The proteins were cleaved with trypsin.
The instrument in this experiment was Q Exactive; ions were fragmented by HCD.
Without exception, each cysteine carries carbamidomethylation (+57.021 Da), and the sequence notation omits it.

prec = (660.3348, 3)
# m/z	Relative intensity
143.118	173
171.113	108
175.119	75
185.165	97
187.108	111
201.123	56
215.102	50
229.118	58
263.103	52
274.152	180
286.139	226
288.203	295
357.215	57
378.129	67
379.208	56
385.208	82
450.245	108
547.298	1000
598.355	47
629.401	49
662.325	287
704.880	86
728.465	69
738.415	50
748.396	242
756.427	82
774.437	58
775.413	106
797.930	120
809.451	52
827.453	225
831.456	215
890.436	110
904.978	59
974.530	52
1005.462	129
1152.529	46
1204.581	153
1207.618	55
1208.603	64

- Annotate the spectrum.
  143.118 internal-GI-28
171.113 internal-GI
175.119 y1
201.123 internal-DL-28
229.118 internal-DL
263.103 internal-FD
274.152 y5(2+)
378.129 internal-FDD
379.208 y3
450.245 y4
547.298 y5
598.355 b6
662.325 y6
738.415 b8-18
756.427 b8
775.413 y7
809.451 b9-18
827.453 b9
890.436 y8
974.530 b10
1005.462 y9
1152.529 y10
1204.581 b12

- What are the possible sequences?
  KVGIEAGTAFDDLDPAGFR, probability 99%

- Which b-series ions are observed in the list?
  b6, b8, b9, b10 and b12.

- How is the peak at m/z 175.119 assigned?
  You are looking at y1 at m/z 175.119, which corresponds to the last residue (R), charge 1+.

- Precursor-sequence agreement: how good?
  Taking 660.3338 as the calculated m/z, the error equals +1.5 ppm.

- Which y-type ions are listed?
  y1, y3, y4, y5, y6, y7, y8, y9 and y10.